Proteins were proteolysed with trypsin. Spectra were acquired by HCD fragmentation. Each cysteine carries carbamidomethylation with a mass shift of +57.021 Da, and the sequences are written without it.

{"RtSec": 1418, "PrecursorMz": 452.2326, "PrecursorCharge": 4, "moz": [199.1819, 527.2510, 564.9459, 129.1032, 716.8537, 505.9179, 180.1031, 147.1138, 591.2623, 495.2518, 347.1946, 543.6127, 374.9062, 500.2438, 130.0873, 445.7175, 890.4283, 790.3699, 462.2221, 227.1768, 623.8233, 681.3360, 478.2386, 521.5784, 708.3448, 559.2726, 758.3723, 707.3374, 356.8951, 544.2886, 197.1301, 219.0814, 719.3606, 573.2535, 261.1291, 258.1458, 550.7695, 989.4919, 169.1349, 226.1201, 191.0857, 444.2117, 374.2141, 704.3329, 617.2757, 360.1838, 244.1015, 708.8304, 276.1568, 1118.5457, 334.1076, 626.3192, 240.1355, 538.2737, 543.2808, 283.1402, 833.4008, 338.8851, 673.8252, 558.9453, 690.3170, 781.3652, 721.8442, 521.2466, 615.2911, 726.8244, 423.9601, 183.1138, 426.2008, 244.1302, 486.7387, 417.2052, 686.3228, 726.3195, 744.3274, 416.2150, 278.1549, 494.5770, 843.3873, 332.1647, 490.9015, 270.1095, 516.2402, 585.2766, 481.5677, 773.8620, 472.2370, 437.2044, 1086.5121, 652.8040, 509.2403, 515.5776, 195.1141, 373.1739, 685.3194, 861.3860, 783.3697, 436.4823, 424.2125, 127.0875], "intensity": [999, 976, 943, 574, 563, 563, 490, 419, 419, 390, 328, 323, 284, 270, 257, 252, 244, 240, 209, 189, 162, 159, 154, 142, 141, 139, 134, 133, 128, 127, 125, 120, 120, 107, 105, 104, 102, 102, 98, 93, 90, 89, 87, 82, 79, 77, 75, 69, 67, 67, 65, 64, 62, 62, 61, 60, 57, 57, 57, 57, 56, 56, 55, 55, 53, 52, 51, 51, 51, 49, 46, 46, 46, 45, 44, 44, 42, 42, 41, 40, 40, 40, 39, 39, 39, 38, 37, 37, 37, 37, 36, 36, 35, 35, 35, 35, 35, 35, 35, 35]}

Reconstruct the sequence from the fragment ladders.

Precursor m/z 452.2326 at 4+ works out to 1804.901 Da neutral mass.

y series, C-terminal end first, starting from the mass of water plus a proton (19.018):
y1 147.1138: +128.0960 = K
y2 276.1568: +129.0430 = E
y3 347.1946: +71.0378 = A
y4 462.2221: +115.0275 = D
y5 591.2623: +129.0402 = E
y6 719.3606: +128.0983 = K
y7 833.4008: +114.0402 = N
y8 890.4283: +57.0275 = G
y9 989.4919: +99.0636 = V
y10 1118.5457: +129.0538 = E
MH+ minus the last y ion: 687.36 = an unresolved gap

b ions in order from the N-terminus, measured from a proton (1.007):
b2 227.1768: +226.1695 = maybe L/I + L/I
b3 374.2141: +147.0373 = M(+15.99)

Across the two ladders, b 374.2141 to the complement of y 1118.5457: 314.16 = a gap that could be K + W, or Q + W

Combined: [gap 226.1695]M[Oxidation][gap 314.16]EVGNKEDAEK. These steps give only the mass of each gap.

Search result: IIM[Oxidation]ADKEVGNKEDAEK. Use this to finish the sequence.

226.1695 Da is II, whose residues add up to 226.168.
314.16 Da is ADK, whose residues add up to 314.159.
Whole peptide: calculated 1804.888 Da, measured 1804.901.

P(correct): 99%
Peak labels: 147.1138 y1 +K | 276.1568 y2 +E | 347.1946 y3 +A | 462.2221 y4 +D | 591.2623 y5 +E | 719.3606 y6 +K | 360.1838 y6(2+) | 833.4008 y7 +N | 417.2052 y7(2+) | 890.4283 y8 +G | 445.7175 y8(2+) | 989.4919 y9 +V | 495.2518 y9(2+) | 1118.5457 y10 +E | 623.8233 y11(2+) +K | 416.2150 y11(3+) | 681.3360 y12(2+) +D | 716.8537 y13(2+) +A | 478.2386 y13(3+) | 790.3699 y14(2+) +M[Oxidation] | 527.2510 y14(3+) | 564.9459 y15(3+) +I | 423.9601 y15(4+) | 227.1768 b2 +II | 374.2141 b3 +M[Oxidation] | 129.1032 y1-H2O | 130.0873 y1-NH3 | 258.1458 y2-H2O | 444.2117 y4-H2O | 573.2535 y5-H2O | 437.2044 y8-NH3(2+) | 486.7387 y9-NH3(2+) | 550.7695 y10-H2O(2+) | 708.3448 y13-NH3(2+) | 758.3723 y14-CH4SO(2+) | 781.3652 y14-H2O(2+) | 721.8442 b13-NH3(2+) | 199.1819 a2 | 191.0857 int M[Oxidation]A-CO | 219.0814 int M[Oxidation]A | 244.1302 int DK | 261.1291 int IM[Oxidation] | 332.1647 int IM[Oxidation]A | 334.1076 int M[Oxidation]AD | 373.1739 int DKE | 424.2125 y15(4+) 13C